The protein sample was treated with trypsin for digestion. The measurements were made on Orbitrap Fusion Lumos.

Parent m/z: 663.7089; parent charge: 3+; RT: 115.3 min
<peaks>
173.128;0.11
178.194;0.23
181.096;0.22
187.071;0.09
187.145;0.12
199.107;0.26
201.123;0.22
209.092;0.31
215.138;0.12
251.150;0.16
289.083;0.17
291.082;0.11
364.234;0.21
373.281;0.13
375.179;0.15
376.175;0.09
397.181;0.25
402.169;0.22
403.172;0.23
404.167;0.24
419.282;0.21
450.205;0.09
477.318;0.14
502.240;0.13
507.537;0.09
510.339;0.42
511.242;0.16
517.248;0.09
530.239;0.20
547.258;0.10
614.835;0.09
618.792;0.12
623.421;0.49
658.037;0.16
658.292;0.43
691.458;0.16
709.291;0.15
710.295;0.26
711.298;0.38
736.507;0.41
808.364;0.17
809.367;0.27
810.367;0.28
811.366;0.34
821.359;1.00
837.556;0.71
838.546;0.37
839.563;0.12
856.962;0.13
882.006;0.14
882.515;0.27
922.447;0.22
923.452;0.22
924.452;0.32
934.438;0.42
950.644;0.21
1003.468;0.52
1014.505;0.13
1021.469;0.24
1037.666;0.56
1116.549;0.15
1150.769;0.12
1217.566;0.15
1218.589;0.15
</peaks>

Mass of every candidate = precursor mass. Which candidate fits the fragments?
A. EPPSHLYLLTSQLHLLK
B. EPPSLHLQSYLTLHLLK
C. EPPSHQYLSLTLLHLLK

EPPSHQYLSLTLLHLLK (C).

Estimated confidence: 99%
Peaks accounted for:
m/z 373.281: y3 +LLK
m/z 187.145: y3++
m/z 510.339: y4 +H
m/z 623.421: y5 +L
m/z 736.507: y6 +L
m/z 837.556: y7 +T
m/z 419.282: y7++
m/z 950.644: y8 +L
m/z 1037.666: y9 +S
m/z 1150.769: y10 +L
m/z 882.006: y15++
m/z 209.092: b2-H2O
m/z 530.239: b5-H2O
m/z 658.292: b6-H2O
m/z 821.359: b7-H2O
m/z 934.438: b8-H2O
m/z 1021.469: b9-H2O
m/z 511.242: b9-H2O++
m/z 618.792: b11-NH3++
m/z 856.962: b15-NH3++
m/z 199.107: a2
m/z 658.037: prec-NH3+++
m/z 173.128: internal-LS-CO
m/z 201.123: internal-LS
m/z 215.138: internal-LT
m/z 251.150: internal-LH
m/z 364.234: internal-LLH
m/z 477.318: internal-LLHL
m/z 882.515: y15++ iso1